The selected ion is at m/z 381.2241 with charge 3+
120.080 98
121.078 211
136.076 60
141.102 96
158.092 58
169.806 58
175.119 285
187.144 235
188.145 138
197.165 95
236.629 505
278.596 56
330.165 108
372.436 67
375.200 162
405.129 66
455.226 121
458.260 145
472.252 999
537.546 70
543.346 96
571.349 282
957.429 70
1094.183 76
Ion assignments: 175.119 = y1 +R | 375.200 = y3 +AE | 472.252 = y4 +P | 236.629 = y4++ | 458.260 = b4 | 571.349 = b5 +L | 158.092 = y1-NH3 | 455.226 = y4-NH3 | 330.165 = internal LTD
Putative IDs:
* KLTDLVPAER: almost certain, 99%
Modified residues: none | Elemental formula: C50H88N14O16 | Intensity explained: 64% | Source protein: TCTP domain-containing protein (LOC112295590, A9RWX8) | Residues: 99-108 | Species: Physcomitrium patens | Stretches of unproven order: K1-D4, A8-E9

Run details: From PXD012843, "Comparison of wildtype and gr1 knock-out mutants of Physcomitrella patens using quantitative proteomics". The specimen is from Physcomitrium patens. Recorded for this sample: material: protonema; treatment: low light; mixed genotypes: wild type background (plastid roGFP2 sensor line) and gr1 knockout. Digestion: trypsin. Acquired on Q Exactive with HCD.